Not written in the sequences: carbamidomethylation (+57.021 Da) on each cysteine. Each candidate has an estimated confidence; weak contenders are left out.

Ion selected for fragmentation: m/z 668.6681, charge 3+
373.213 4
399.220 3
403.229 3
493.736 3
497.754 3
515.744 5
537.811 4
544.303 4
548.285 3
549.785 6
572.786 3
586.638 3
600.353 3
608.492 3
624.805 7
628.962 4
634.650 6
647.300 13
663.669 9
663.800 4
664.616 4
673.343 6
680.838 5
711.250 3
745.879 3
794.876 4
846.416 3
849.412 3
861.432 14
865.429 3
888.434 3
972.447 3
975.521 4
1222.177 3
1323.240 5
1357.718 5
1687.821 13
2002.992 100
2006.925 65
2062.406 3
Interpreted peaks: 403.229 y3+, 647.300 y5+, 861.432 y6+, 544.303 y8++, 515.744 b8++, 1357.718 b10+, 865.429 y13-NH3++, 849.412 b13-NH3++
Candidates, best first:
1. EKEEQICLLK(+86.04)EDLDR (possible)
Measured neutral mass: 2002.982 Da

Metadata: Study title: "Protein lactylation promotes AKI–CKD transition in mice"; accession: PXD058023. Sample source (organism): Mus musculus. The sample: material: kidney. Cleaved with trypsin. Acquisition was done on timsTOF Pro. Multiply charged fragments may be listed at their singly charged m/z, since the data were charge-deconvoluted.